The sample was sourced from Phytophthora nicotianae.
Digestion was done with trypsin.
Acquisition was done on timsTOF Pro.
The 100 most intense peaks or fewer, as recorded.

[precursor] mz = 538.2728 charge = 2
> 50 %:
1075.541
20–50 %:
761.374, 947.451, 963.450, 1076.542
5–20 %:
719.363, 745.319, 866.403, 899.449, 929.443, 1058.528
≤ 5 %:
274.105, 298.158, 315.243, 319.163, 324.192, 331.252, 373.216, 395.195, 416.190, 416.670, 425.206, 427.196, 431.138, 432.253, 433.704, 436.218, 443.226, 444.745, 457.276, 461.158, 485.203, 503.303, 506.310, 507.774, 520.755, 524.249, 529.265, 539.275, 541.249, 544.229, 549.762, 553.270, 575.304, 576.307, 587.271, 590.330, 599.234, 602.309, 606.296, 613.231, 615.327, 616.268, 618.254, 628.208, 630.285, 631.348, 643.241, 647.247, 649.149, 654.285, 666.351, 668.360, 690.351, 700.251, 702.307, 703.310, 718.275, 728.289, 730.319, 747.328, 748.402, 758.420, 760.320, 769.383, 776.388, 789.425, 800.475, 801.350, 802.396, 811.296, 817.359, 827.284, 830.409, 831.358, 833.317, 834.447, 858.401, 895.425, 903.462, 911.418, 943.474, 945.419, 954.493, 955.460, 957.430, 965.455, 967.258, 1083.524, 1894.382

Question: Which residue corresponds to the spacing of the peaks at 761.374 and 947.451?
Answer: Taking the difference yields 186.077, in agreement with tryptophan (W), residue mass 186.079.

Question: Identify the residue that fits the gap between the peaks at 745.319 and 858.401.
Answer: Between the peaks lies a gap of 113.082, matching leucine or isoleucine (L/I), for which the residue mass is 113.084.

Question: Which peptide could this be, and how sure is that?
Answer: KWADEDIAK
Match confidence: almost certain

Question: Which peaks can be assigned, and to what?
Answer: b2-NH3 298.158 | precursor-H2O²⁺ 529.265 | y5 575.304 | y5 iso1 576.307 | b5 630.285 | b6-NH3 728.289 | b6 745.319 | y7 761.374 | a7 830.409 | b7 858.401 | b8-H2O 911.418 | b8 929.443 | y8 947.451 | precursor 1075.541 | precursor iso1 1076.542

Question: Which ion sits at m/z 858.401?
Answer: m/z 858.401 is assigned as b7, that is, the first 7 residues (KWADEDI), charge 1+.

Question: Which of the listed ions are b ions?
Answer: b5, b6, b7 and b8.

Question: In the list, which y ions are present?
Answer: y5, y7 and y8.